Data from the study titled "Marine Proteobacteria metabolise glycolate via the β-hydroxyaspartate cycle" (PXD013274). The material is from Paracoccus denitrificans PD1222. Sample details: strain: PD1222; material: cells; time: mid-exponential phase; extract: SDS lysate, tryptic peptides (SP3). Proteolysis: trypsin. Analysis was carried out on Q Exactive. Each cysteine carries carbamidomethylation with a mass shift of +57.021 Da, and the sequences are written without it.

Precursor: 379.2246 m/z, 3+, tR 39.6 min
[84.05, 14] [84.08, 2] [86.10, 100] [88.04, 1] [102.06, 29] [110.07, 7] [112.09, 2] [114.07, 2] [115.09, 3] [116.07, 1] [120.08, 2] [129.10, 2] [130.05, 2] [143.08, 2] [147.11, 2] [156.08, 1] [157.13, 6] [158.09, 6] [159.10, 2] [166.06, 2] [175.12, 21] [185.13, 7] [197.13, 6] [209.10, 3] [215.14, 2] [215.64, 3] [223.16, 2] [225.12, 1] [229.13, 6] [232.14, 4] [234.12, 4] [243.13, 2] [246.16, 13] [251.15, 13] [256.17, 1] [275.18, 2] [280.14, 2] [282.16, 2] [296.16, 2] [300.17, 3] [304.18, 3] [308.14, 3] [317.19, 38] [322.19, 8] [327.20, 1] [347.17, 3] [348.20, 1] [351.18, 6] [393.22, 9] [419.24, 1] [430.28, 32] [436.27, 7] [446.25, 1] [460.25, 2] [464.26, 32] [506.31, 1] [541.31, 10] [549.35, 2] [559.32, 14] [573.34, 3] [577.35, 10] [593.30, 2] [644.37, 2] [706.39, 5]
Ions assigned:
y1 +R: 175.12
y2 +A: 246.16
y3 +A: 317.19
y3 2+: 159.10
y4 +L: 430.28
y4 2+: 215.64
y5 +E: 559.32
b2 +LH: 251.15
b3 +A: 322.19
b4 +A: 393.22
b5 +A: 464.26
b6 +I: 577.35
b7 +E: 706.39
y1-NH3: 158.09
y2-NH3: 229.13
y3-NH3: 300.17
y5-H2O: 541.31
b3-H2O: 304.18
b5-H2O: 446.25
a2: 223.16
a5: 436.27
a6: 549.35
internal-AA-CO: 115.09
internal-AA: 143.08
internal-AI-CO: 157.13
internal-AI: 185.13
internal-HA: 209.10
internal-IE-CO: 215.14
internal-IE-H2O: 225.12
internal-IE: 243.13
internal-AAI: 256.17
internal-HAA: 280.14
internal-AAAI: 327.20
internal-HAAA: 351.18
imm E-H2O: 84.05
imm L/I: 86.10
imm E: 102.06
imm H: 110.07
imm R-NH3: 112.09
Sequence: LHAAAIELAAR [secure]
Mods: none
Molecular formula: C50H86N16O14
Theoretical neutral mass: 1134.6509 Da
Precursor mass error: +0.9 ppm
Cleavages seen: 9 of 10
Species: Paracoccus denitrificans